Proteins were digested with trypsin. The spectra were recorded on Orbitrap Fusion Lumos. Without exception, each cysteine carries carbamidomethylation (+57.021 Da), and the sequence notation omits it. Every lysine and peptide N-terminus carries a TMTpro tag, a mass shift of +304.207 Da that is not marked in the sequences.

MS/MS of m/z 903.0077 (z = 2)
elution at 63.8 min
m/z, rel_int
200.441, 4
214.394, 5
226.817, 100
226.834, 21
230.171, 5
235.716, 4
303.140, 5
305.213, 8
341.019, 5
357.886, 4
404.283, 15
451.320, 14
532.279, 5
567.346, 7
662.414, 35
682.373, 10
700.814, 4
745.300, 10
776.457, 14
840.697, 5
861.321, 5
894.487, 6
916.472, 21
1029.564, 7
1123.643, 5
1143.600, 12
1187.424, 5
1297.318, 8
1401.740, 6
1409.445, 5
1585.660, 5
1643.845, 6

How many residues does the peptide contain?
The peptide has 10 residues.

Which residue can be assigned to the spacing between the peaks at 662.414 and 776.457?
Gap: 114.043 | Match: asparagine (N) | Residue mass: 114.043

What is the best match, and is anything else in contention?
VYDYAINPNK
Certainty: 99%

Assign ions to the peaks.
cleaved tag: 305.21
b1: 404.28
y1: 451.32
b2: 567.35
y3: 662.41
b3: 682.37
y4: 776.46
precursor-NH3 2+: 894.49
b5: 916.47
b6: 1029.56
y7: 1123.64
b7: 1143.60
y9: 1401.74

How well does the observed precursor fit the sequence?
The calculated m/z equals 903.0081; accordingly, the error equals -0.4 ppm.

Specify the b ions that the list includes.
b1, b2, b3, b5, b6 and b7.

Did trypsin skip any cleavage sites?
Zero missed sites.

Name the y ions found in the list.
y1, y3, y4, y7 and y9.